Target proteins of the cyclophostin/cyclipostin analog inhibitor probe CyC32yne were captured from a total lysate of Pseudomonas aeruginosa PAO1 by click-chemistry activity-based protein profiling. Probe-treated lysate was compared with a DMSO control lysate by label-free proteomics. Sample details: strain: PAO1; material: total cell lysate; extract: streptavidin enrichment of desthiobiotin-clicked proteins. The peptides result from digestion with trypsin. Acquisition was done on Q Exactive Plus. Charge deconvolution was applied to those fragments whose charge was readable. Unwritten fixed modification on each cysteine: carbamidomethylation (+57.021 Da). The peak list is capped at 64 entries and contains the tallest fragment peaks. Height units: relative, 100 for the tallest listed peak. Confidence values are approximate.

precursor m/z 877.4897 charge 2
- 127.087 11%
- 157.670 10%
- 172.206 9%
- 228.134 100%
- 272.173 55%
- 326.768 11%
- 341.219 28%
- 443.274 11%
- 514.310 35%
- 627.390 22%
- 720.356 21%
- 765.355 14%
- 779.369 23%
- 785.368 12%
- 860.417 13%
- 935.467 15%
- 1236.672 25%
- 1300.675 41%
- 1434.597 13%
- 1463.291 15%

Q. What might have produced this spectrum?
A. LNILGQM(ox)NQVIAK(carb)PR
Assignment confidence: 0.90

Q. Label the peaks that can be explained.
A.
228.134  b2+
272.173  y2+
341.219  b3+
443.274  y3+
514.310  y4+
627.390  y5+
1300.675  y11+

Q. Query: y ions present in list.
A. y2, y3, y4, y5 and y11.

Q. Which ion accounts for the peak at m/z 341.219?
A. That peak, m/z 341.219, is b3+: the first 3 residues (LNI), charge 1+.